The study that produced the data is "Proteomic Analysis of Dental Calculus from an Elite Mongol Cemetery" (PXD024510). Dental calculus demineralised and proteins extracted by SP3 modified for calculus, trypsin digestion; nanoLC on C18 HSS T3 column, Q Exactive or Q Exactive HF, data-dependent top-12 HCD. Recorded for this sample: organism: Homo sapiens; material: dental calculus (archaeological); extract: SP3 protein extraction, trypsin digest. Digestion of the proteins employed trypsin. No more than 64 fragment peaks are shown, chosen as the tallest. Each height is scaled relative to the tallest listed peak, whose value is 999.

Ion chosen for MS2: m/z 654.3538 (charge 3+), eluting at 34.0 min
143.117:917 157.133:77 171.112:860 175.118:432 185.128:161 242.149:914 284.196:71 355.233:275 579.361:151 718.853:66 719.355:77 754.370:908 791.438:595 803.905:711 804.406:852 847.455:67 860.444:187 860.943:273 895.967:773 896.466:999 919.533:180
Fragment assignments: 175.12 y1 +R; 579.36 y4 +YLK; 791.44 y6 +PD; 919.53 y7 +K; 718.85 y12 2+; 754.37 y13 2+ +A; 803.91 y14 2+ +V; 860.44 y15 2+ +L; 895.97 y16 2+ +A; 171.11 b2 +AV; 242.15 b3 +A; 355.23 b4 +L; 143.12 a2; 157.13 int. AL-CO; 185.13 int. AL; 284.20 int. VAL; 719.36 y12 2+ 13C; 804.41 y14 2+ 13C; 860.94 y15 2+ 13C; 896.47 y16 2+ 13C
Putative peptide: AVALVAESN[Deamidated]ADKPDYLKR
Conf.: fairly high, 85%
Formula: C86H141N23O29
Precursor error: +6.6 ppm
Intensity explained: 99%
Bond coverage: 9 of 17
Measured neutral mass: 1960.040 Da
Residues whose order the peaks leave open: A1-V2, E7-D11, P13-D14, Y15-K17